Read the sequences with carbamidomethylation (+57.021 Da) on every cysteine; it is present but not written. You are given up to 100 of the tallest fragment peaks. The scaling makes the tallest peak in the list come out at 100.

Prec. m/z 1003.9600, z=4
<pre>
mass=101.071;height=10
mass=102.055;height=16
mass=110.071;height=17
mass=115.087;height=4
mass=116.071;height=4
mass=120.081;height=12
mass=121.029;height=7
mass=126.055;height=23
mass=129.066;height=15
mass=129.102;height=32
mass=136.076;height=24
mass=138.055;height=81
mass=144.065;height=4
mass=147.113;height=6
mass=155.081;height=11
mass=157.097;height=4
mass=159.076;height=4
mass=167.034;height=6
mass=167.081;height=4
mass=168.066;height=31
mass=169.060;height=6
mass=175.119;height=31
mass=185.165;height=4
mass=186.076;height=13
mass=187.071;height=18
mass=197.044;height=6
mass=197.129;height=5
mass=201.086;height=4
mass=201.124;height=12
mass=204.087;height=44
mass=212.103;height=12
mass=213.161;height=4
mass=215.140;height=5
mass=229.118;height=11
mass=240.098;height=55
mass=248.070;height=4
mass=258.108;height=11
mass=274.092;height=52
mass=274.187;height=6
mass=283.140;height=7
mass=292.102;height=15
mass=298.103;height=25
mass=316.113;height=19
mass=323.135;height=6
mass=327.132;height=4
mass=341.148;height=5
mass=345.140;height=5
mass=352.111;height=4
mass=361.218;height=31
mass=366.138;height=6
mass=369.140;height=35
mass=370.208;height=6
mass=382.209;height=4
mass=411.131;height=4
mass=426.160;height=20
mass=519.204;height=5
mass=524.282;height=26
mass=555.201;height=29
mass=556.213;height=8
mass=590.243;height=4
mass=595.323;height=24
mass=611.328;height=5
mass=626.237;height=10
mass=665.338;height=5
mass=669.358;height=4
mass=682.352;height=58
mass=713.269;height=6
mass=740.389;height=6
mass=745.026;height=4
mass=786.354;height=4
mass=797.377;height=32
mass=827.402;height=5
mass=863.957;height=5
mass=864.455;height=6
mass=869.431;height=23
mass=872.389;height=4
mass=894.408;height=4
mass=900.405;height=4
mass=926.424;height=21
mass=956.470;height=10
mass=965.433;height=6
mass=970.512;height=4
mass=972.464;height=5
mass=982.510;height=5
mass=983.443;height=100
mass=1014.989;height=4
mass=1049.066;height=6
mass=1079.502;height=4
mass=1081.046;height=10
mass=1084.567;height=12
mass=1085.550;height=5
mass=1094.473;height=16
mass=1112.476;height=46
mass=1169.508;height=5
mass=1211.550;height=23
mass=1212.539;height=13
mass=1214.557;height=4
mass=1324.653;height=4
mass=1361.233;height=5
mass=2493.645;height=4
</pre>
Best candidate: QQEGEASSQDMTAQVTSPSGK(ac)VEAAEIVEGEDSAYSVR
Est. probability: 0.90
Next best: none found
Formula: C164H262N46O69S; Monoisotopic mass: 4011.8127 Da; Intensity explained: 54%; Backbone bonds with an ion: 13 of 37; Protein: Filamin-C (FLNC, Q14315); Residues: 2240-2277; Organism: Homo sapiens; Measured neutral mass: 4011.811 Da
Ions assigned: 101.071 -> a(1), 102.055 -> immonium E, 136.076 -> immonium Y, 159.076 -> int AS, 169.060 -> int EG-H2O, 175.119 -> y(1), 185.165 -> int IV-CO, 187.071 -> int EG, 201.086 -> int EA, 201.124 -> int VT, 213.161 -> int IV, 229.118 -> int VE, 240.098 -> b(2)-NH3, 258.108 -> int QE, 274.187 -> y(2), 298.103 -> int EGE-H2O, 316.113 -> int EGE, 345.140 -> int GEAS, 361.218 -> y(3), 369.140 -> b(3)-NH3, 426.160 -> b(4)-NH3, 524.282 -> y(4), 555.201 -> b(5)-NH3, 595.323 -> y(5), 626.237 -> b(6)-NH3, 665.338 -> y(18)+++, 682.352 -> y(6), 713.269 -> b(7)-NH3, 797.377 -> y(7), 926.424 -> y(8), 965.433 -> y(9)-H2O, 983.443 -> y(9), 1094.473 -> y(10)-H2O, 1112.476 -> y(10), 1211.550 -> y(11), 1324.653 -> y(12)

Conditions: The biological material was derived from Homo sapiens. The sample: material: fibroblast cells; treatment: interleukin 1-beta; extract: nuclear protein fraction; method: data-dependent LC-MS/MS, Q Exactive, label-free. Digestion enzyme: trypsin. The data were collected using HCD fragmentation.